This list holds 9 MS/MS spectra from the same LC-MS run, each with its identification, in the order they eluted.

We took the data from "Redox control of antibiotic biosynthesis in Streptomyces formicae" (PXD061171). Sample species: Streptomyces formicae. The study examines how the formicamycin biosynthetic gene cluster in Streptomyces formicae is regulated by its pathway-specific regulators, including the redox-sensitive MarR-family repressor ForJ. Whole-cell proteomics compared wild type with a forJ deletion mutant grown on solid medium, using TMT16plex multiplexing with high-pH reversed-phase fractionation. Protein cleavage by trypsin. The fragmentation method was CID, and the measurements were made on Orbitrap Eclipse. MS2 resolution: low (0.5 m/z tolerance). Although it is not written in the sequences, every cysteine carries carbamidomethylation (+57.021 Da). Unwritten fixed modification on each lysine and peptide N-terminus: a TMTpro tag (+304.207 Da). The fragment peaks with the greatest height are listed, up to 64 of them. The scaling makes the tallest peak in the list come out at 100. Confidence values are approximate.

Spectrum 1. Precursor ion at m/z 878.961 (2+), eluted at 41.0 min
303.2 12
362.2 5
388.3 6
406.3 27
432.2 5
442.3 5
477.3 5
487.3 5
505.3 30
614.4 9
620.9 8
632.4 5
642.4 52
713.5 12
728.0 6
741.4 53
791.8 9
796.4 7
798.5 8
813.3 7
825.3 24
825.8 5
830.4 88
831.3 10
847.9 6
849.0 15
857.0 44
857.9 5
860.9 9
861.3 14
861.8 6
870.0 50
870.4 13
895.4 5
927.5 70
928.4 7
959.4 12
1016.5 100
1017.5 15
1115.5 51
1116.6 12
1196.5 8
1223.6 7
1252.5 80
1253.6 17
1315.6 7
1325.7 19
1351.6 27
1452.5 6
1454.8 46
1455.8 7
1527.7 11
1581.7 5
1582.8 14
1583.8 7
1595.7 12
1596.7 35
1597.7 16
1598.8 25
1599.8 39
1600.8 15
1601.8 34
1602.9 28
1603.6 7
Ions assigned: y2+ (303.2), y3+ (432.2), y5+ (632.4), y7+ (830.4), y8+ (959.4), y9+ (1016.5), y10+ (1115.5), y11+ (1252.5), y12+ (1351.6), b1+ (406.3), b2+ (505.3), b3+ (642.4), b4+ (741.4), b5+ (798.5), b6+ (927.5), b10+ (1325.7), b11+ (1454.8), b11++ (728.0), b12+ (1582.8), b12++ (791.8), y7-NH3+ (813.3), b2-H2O+ (487.3), a2+ (477.3), a3+ (614.4), a4+ (713.5), p-H2O++ (870.0), y7+ iso1 (831.3), b6+ iso1 (928.4), y9+ iso1 (1017.5), y10+ iso1 (1116.6), y11+ iso1 (1253.6), b11+ iso1 (1455.8), b12+ iso1 (1583.8)
Ranking:
  TVHVGEPTAEEQR: confident, 99%

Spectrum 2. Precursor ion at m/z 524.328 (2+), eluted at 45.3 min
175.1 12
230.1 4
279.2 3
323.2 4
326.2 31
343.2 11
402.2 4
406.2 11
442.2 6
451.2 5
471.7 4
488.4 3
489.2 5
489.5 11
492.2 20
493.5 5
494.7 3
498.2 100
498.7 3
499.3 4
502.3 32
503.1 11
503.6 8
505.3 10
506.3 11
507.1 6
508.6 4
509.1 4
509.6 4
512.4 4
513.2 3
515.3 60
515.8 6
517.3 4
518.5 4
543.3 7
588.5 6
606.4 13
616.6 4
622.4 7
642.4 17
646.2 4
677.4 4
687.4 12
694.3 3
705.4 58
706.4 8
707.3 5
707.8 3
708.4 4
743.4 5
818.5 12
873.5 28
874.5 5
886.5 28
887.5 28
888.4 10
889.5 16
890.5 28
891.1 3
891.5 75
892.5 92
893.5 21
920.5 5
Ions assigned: y1+ (175.1), y3+ (343.2), y4+ (442.2), y5+ (543.3), y6+ (642.4), b1+ (406.2), b2+ (505.3), b3+ (606.4), b4+ (705.4), b6+ (873.5), y3-NH3+ (326.2), b3-H2O+ (588.5), b4-H2O+ (687.4), a4+ (677.4), p-H2O++ (515.3), b4+ iso1 (706.4), b6+ iso1 (874.5)
Ranking:
  TVTVPAR: confident, 99%

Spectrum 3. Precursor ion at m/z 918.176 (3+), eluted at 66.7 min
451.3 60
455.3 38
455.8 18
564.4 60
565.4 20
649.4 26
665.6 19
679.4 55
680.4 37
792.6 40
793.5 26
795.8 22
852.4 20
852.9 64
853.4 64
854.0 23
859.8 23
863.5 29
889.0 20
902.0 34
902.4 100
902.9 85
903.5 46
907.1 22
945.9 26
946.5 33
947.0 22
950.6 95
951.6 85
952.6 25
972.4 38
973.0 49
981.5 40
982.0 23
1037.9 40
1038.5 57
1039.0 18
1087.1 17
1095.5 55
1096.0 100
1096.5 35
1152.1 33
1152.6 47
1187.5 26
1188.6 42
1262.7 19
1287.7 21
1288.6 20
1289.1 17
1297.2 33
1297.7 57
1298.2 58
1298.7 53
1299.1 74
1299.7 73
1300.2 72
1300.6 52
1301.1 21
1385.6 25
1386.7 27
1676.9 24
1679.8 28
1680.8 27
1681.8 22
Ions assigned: y1+ (451.3), y2+ (564.4), y3+ (679.4), y4+ (792.6), y5+ (863.5), y6+ (950.6), b3++ (455.3), b8++ (795.8), b9++ (852.9), b10++ (902.4), b11++ (945.9), b12++ (981.5), b13++ (1037.9), b14++ (1095.5), b15++ (1152.1), y2+ iso1 (565.4), y4+ iso1 (793.5)
Ranking:
  KGDYQQCTNVSALDLK: confident, 99%

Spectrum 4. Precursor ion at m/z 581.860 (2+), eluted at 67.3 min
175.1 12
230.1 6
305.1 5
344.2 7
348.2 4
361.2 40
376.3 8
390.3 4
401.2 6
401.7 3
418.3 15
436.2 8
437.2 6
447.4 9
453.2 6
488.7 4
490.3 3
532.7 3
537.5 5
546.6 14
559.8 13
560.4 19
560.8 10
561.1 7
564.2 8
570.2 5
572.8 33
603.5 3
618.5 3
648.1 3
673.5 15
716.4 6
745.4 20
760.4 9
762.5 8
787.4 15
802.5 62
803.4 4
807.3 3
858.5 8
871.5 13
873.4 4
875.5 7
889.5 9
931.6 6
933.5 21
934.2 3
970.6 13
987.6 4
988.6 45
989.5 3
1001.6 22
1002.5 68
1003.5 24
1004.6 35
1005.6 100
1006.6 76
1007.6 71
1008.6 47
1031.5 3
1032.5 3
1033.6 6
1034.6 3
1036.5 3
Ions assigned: y1+ (175.1), y3+ (361.2), y4+ (490.3), y5+ (603.5), y6+ (716.4), y7+ (787.4), b1+ (376.3), b2+ (447.4), b3+ (560.4), b4+ (673.5), b5+ (802.5), b6+ (889.5), b7+ (988.6), y3-NH3+ (344.2), b6-H2O+ (871.5), b7-H2O+ (970.6), a1+ (348.2), p-H2O++ (572.8), b5+ iso1 (803.4), b7+ iso1 (989.5)
Ranking:
  AAILESVR: confident, 99%

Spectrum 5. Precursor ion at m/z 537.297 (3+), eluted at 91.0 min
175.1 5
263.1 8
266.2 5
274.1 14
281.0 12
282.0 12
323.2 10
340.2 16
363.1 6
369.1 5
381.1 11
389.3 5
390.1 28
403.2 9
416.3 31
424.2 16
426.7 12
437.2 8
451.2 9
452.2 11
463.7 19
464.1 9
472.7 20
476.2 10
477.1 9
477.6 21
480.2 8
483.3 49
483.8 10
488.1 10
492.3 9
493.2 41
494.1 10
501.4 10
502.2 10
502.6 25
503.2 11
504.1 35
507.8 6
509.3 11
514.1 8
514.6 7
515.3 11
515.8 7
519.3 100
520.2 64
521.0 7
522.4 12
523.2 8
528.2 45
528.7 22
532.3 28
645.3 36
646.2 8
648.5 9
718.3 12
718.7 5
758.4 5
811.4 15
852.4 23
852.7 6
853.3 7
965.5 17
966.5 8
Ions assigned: y1+ (175.1), y2+ (274.1), y3+ (403.2), y4+ (532.3), y5+ (645.3), y5++ (323.2), y6+ (758.4), b3+ (648.5), b5+ (852.4), b5++ (426.7), b6+ (965.5), b6++ (483.3), b10++ (718.3), b2-H2O+ or y4-NH3+ (515.3), y5+ iso1 (646.2), b6+ iso1 (966.5)
Ranking:
  DLDFGLIEEVR: fairly confident, 90%

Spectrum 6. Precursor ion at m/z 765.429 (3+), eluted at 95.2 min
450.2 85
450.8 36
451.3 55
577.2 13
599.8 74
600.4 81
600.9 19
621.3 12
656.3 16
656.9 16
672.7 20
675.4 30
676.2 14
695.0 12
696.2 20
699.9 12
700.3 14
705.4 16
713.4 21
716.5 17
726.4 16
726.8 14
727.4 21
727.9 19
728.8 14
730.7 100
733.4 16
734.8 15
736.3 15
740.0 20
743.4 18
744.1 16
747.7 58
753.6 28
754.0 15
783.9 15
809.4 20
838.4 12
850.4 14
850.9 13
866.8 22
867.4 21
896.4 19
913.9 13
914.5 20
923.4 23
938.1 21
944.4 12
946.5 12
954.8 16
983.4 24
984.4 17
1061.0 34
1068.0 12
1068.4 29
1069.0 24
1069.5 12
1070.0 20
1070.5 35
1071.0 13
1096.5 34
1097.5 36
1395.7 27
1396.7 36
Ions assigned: y6+ (696.2), y7+ (809.4), y8+ (896.4), y9+ (983.4), y10+ (1096.5), y13+ (1395.7), b5++ (450.2), b8++ (599.8), b9++ (656.3), b10++ (700.3), b11++ (743.4), b13++ (850.4), b17++ (1061.0), y5-H2O+ (577.2), y9+ iso1 (984.4)
Ranking:
  RLPLDLADLSSLTYAADR: fairly confident, 90%

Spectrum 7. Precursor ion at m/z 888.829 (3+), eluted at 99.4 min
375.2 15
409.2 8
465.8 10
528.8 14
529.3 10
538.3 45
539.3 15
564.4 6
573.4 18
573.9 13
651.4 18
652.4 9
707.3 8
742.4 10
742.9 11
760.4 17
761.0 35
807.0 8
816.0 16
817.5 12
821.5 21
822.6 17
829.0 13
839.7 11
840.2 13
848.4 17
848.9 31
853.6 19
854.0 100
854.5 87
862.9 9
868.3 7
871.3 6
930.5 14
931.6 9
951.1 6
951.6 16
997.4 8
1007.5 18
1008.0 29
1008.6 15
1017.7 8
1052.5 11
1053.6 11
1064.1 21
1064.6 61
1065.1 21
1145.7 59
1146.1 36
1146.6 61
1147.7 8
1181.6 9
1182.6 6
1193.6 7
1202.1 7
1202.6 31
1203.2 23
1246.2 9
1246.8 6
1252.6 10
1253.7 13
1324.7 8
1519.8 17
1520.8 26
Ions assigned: y3+ (375.2), y4+ (538.3), y5+ (651.4), y7+ (821.5), y9+ (1052.5), y10+ (1181.6), y11+ (1252.6), y14+ (1519.8), y14++ (760.4), y17++ (868.3), b6+ (817.5), b7+ (930.5), b8+ (1017.7), b14++ (742.9), b15++ (807.0), b20++ (1064.6), b21++ (1146.1), b22++ (1202.6), b23++ (1246.2), b19++ or y20-H2O++ (1007.5), y4+ iso1 (539.3), y5+ iso1 (652.4), b7+ iso1 (931.6), y10+ iso1 (1182.6)
Ranking:
  AVASLALSGAPVAAECAGLLYLSR: fairly confident, 90%

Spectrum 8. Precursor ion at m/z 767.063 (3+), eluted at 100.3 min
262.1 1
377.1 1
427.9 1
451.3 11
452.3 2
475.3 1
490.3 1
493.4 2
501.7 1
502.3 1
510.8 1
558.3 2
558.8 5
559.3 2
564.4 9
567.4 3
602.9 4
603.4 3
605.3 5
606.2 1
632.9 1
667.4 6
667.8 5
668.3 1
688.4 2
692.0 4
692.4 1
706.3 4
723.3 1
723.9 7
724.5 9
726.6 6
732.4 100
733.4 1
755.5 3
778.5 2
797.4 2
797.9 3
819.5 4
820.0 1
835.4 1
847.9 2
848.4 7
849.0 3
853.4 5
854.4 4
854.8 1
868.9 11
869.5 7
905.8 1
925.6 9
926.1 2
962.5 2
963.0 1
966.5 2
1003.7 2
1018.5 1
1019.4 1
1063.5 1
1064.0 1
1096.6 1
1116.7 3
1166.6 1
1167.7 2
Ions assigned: y5+ (605.3), y6+ (706.3), y7+ (853.4), y16++ (849.0), b3+ (603.4), b9++ (567.4), b10++ (602.9), b11++ (667.4), b12++ (723.9), b14++ (847.9), y6-H2O+ (688.4), b7-H2O++ (451.3), b8-NH3+ (1003.7), b9-H2O++ (558.3), y5+ iso1 (606.2)
Ranking:
  AVQGSGDTLAELFTDLDSR: fairly confident, 90%

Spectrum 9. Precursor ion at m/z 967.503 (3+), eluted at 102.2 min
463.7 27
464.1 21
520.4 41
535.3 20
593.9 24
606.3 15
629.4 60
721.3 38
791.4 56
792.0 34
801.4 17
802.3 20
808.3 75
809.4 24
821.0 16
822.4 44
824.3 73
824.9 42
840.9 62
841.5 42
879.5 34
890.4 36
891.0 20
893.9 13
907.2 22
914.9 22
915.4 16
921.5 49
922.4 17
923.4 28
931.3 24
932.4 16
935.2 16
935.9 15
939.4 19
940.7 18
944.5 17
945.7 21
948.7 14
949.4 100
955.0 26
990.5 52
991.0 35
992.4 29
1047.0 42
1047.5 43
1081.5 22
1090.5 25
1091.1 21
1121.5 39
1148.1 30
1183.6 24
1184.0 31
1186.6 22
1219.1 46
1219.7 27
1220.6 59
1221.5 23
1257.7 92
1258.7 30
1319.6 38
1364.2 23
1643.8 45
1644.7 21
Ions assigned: y3+ (464.1), y4+ (535.3), y5+ (606.3), y6+ (721.3), y7+ (808.3), y8+ (921.5), y9+ (992.4), y10+ (1121.5), y11+ (1220.6), y12+ (1319.6), y15+ (1643.8), y15++ (822.4), y17++ (931.3), b5++ (463.7), b6++ (520.4), b7+ (1186.6), b7++ (593.9), b8+ (1257.7), b8++ (629.4), b11++ (791.4), b12++ (840.9), b13++ (890.4), b14++ (955.0), b15++ (990.5), b16++ (1047.5), b17++ (1090.5), b18++ (1148.1), b19++ (1184.0), b20++ (1219.1), b22++ (1364.2), y7+ iso1 (809.4), y8+ iso1 (922.4), y11+ iso1 (1221.5), b8+ iso1 (1258.7), y15+ iso1 (1644.7)
Ranking:
  HQVQELFAPNLVVEAISDAACER: confident, 99%